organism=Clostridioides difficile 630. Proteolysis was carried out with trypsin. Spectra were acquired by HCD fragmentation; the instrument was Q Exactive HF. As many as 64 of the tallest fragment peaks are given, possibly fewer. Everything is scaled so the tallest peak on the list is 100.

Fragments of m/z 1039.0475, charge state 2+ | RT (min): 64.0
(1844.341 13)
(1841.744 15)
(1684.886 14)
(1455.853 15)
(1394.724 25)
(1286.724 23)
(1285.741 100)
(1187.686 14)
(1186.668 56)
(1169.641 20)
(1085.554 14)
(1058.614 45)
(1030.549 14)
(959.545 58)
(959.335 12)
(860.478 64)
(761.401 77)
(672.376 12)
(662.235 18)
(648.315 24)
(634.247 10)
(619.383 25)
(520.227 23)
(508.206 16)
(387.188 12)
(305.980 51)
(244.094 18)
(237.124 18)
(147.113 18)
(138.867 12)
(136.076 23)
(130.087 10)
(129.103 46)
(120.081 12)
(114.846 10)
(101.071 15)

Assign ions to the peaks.
  147.113 y1
  520.227 y4
  648.315 y5
  761.401 y6
  860.478 y7
  959.545 y8
  1058.614 y9
  1186.668 y10
  1285.741 y11
  1455.853 y13
  508.206 b4
  129.103 y1-H2O
  130.087 y1-NH3
  387.188 y3-H2O
  1169.641 y10-NH3
  662.235 b6-NH3
  237.124 a2
  1030.549 p-NH3^2
  244.094 internal-QD
  101.071 immonium Q
  136.076 immonium Y

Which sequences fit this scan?
YTQDNGIVQVVVLKDEEK
How sure: 0.99

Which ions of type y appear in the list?
y1, y4, y5, y6, y7, y8, y9, y10, y11 and y13.